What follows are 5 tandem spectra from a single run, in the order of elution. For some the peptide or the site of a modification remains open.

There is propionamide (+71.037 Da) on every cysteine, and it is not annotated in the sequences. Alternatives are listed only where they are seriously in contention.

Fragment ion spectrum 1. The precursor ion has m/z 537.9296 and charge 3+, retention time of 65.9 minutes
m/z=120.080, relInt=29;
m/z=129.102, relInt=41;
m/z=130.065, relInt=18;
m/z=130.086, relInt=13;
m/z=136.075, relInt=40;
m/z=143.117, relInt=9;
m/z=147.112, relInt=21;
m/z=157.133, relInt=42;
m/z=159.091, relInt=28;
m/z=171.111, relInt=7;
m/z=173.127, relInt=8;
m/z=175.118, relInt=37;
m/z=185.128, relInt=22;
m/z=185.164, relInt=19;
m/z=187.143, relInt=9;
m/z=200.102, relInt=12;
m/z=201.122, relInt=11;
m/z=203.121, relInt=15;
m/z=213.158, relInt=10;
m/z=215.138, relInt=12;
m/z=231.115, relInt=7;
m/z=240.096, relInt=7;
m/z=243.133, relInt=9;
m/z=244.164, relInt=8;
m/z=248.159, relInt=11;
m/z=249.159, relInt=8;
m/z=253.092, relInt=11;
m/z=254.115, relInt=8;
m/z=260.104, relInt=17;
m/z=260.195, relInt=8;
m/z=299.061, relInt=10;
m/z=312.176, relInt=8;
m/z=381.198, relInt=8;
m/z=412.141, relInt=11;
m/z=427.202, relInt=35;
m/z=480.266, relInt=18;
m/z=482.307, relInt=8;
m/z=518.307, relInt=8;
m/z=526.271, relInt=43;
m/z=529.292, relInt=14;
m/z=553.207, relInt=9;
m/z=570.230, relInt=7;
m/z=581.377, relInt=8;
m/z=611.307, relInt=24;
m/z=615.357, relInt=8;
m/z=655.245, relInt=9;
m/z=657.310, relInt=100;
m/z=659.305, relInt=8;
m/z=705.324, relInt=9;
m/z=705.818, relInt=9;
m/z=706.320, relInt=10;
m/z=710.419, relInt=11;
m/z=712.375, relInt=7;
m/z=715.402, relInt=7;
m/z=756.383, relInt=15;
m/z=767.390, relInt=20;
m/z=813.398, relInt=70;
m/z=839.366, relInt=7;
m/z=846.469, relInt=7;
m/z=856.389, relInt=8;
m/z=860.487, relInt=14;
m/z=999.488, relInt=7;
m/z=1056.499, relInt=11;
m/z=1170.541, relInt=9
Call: LAQENGWGVMVS[Formyl]HR 0.90
Cleavages seen: 10 of 13 | Species: Homo sapiens | Precursor neutral mass: 1610.767 Da | Order taken from the database: L1-A2, Q3-E4, G6-W7
Assignments:
157.133	a2
159.091	imm(W)
175.118	y1
185.128	b2
200.102	int(AQ)
203.121	int(VM-CO)
231.115	int(VM)
253.092	int(S[Formyl]H)
312.176	y2
427.202	y3
526.271	y4
657.310	y5
705.324	y12-H2O^2
705.818	y12-NH3^2
706.320	y12-NH3^2 iso1
756.383	y6
813.398	y7
839.366	b8-NH3
856.389	b8
1056.499	y9
1170.541	y10

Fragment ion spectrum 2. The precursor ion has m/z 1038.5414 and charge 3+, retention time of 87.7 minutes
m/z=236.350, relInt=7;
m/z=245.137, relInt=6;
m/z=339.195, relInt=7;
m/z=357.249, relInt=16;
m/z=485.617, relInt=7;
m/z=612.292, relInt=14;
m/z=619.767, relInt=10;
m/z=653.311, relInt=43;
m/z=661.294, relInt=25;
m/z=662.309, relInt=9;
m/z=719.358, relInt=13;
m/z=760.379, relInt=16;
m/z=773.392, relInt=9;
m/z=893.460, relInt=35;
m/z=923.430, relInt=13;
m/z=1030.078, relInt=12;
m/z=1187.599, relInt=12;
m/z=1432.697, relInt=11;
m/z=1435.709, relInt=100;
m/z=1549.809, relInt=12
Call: ALSDHHVYLEGTLLKPNMVTPGHACPIK via the M+1 peak 0.90
Cleavages seen: 9 of 27 | Species: Homo sapiens | Precursor neutral mass: 3112.602 Da (M+1 peak) | Order taken from the database: A1-H6, L9-T12, P16-T20, P21-G22, H23-C25, P26-K28
Assignments:
357.249	y3
653.311	b12-H2O^2
661.294	b6
662.309	b12^2
760.379	b7
773.392	y14-H2O^2
893.460	y8
923.430	b8
1187.599	b22^2
1435.709	y13
1549.809	b14

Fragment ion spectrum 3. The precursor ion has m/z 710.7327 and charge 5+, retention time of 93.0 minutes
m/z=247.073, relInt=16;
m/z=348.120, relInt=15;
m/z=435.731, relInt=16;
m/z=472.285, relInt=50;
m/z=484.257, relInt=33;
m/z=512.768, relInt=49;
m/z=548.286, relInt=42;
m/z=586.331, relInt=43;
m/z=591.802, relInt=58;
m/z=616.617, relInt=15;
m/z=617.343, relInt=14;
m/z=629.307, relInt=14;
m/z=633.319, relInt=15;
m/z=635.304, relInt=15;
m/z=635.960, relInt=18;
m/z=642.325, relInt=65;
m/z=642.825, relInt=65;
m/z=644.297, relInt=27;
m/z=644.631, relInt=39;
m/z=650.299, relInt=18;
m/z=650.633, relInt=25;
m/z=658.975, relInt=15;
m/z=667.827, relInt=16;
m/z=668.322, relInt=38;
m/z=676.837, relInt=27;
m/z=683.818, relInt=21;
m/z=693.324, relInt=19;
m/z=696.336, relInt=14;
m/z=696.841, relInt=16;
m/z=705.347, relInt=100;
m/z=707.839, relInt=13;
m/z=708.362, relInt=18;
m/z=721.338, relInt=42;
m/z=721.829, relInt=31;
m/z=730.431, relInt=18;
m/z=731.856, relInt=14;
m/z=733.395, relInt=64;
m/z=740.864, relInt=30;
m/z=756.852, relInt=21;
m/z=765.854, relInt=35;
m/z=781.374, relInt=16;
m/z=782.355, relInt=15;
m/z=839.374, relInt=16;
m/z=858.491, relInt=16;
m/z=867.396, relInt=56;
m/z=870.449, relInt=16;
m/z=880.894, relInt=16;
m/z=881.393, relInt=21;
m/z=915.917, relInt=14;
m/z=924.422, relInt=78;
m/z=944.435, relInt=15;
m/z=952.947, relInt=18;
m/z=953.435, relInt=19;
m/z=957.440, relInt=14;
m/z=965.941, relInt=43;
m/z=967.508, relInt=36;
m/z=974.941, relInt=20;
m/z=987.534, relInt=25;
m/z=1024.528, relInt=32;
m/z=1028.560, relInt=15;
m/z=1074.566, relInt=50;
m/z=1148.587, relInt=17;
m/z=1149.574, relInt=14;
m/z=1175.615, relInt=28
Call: unassigned
Precursor neutral mass: 3548.627 Da

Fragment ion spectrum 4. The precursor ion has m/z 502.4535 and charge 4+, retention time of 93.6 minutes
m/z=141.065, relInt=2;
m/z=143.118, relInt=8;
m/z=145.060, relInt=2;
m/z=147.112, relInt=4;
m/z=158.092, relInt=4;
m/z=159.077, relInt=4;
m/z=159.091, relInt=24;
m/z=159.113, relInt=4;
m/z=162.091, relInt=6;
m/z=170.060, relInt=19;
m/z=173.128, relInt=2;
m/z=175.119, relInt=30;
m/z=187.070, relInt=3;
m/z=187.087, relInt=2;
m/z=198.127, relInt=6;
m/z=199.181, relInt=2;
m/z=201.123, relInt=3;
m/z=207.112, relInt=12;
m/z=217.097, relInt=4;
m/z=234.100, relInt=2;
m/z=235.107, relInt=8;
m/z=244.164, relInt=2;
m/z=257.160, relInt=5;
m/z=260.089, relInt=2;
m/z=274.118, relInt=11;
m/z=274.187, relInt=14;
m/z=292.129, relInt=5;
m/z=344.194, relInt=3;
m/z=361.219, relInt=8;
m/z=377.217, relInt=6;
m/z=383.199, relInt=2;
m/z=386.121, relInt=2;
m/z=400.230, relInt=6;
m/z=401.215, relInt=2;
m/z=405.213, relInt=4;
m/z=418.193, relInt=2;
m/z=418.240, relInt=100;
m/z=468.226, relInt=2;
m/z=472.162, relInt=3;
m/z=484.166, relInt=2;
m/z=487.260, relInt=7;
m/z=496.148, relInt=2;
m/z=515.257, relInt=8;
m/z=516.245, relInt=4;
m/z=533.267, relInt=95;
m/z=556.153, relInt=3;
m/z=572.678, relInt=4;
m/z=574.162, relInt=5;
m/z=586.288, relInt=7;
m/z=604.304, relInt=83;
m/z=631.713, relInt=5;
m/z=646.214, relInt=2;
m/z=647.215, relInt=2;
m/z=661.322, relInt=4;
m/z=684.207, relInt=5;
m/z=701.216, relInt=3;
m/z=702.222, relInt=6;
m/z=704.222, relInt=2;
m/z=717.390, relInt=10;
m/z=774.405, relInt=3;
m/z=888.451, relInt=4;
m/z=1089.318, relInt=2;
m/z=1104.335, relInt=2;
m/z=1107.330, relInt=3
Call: FSGLDQCDGGWLADGSVR, carrying an iron(III) ion in place of three protons (+52.911 Da) at an undetermined site 0.90
Species: Homo sapiens | Precursor neutral mass: 2005.785 Da
Assignments:
145.060	int(SG)
158.092	y1-NH3
159.077	int(AD-CO)
159.091	imm(W)
175.119	y1
187.070	int(AD)
207.112	a2
217.097	b2-H2O
235.107	b2
257.160	y2-NH3
260.089	int(DGS)
274.118	b3-H2O
274.187	y2
292.129	b3
344.194	y3-NH3
361.219	y3
377.217	a4
400.230	y4-H2O
401.215	y4-NH3
405.213	b4
418.240	y4
515.257	y5-H2O
516.245	y5-NH3
533.267	y5
586.288	y6-H2O
604.304	y6
701.216	b6
717.390	y7
1104.335	b10

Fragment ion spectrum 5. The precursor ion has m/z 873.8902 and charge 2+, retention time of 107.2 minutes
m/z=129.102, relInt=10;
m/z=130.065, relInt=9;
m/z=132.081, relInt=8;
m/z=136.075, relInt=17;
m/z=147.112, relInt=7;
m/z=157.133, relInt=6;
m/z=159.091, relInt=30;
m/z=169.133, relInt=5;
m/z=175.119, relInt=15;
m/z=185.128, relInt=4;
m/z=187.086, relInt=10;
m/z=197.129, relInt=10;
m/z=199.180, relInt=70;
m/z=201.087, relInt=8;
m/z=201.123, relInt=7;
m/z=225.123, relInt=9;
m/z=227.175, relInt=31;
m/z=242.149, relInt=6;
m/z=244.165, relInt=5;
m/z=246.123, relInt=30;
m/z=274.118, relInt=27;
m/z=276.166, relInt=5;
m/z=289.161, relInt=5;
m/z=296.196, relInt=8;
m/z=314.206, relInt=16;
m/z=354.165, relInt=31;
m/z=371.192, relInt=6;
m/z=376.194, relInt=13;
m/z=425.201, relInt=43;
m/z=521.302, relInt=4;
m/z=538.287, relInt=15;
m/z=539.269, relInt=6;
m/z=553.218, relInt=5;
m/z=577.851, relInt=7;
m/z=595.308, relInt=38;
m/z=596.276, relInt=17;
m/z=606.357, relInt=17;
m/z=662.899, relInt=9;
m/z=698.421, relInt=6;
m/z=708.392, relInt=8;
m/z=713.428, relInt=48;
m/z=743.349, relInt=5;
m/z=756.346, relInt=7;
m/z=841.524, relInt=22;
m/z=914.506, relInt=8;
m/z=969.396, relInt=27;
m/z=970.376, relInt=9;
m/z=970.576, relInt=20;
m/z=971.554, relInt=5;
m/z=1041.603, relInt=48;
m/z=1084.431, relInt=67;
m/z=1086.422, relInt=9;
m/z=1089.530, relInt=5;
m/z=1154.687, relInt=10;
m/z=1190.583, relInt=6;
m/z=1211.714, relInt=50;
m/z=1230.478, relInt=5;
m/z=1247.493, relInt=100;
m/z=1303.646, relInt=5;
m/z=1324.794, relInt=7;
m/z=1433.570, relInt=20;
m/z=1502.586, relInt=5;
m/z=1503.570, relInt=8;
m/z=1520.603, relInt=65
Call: LISWYDN[Ammonia-loss]EFGYSNR 0.75; alternatively other 0.25
Precursor neutral mass: 1745.766 Da
Assignments:
136.075	imm(Y)
159.091	imm(W)
175.119	y1
199.180	a2
201.123	int(IS)
227.175	b2
246.123	int(SW-CO)
274.118	int(SW)
289.161	y2
296.196	b3-H2O
314.206	b3
376.194	y3
596.276	y5
743.349	y6
969.396	y8
1084.431	y9
1247.493	y10
1433.570	y11
1502.586	y12-H2O
1503.570	y12-NH3
1520.603	y12

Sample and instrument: The sample material stems from Homo sapiens. Brain homogenised, sarkosyl-insoluble fraction isolated, FASP digestion with trypsin, C18 desalting; nanoLC (120 min gradient, C18) on Q Exactive, label-free DDA with HCD. The sample: material: brain tissue, Brodmann area 39; extract: sarkosyl-insoluble fraction; clinical group: corticobasal degeneration. Protease used: trypsin. Fragment spectra were generated by HCD and measured on Q Exactive HF.